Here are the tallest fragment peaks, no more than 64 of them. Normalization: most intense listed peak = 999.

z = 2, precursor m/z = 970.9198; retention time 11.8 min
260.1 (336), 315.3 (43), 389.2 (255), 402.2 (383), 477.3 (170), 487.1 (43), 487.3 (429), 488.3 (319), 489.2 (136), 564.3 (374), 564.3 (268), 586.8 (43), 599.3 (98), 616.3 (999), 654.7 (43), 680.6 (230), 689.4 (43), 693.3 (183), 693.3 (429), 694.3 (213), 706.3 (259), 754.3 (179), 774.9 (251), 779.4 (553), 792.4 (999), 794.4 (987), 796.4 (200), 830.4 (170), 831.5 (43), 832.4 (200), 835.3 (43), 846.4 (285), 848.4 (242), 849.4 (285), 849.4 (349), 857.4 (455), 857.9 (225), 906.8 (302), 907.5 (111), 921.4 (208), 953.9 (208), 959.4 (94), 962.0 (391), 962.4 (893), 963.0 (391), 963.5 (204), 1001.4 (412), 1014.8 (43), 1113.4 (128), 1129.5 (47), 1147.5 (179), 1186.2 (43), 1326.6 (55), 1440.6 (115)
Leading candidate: NIMQEDDSTITESDSQK, probability 99%
Formula: C76H125N21O36S | Monoisotopic mass: 1939.8317 Da | Error: -3.4 ppm | Bonds covered: 9 of 16 | Protein match: Protein MLP1 (MLP1, Q02455) | Protein positions: 511-527 | Organism: Saccharomyces cerevisiae | Stretches of unproven order: N1-I2, M3-Q4, S8-T9, D14-K17
Fragment matches: [(477.3, "y4"), (564.3, "y5"), (693.3, "y6"), (794.4, "y7"), (907.5, "y8"), (857.4, "y15^2+"), (487.3, "b4"), (616.3, "b5"), (846.4, "b7"), (1147.5, "b10"), (848.4, "y15-H2O^2+"), (599.3, "b5-NH3"), (1129.5, "b10-H2O"), (962.0, "p-H2O^2+"), (694.3, "y6 isotope")]

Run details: The sample was sourced from Saccharomyces cerevisiae. Recorded for this sample: strain: BY4741; material: isolated vacuoles; genotype: vps35 deletion; time: stationary phase. Peptides were generated by digestion with trypsin. Expect fragment mass errors of up to 0.5 m/z.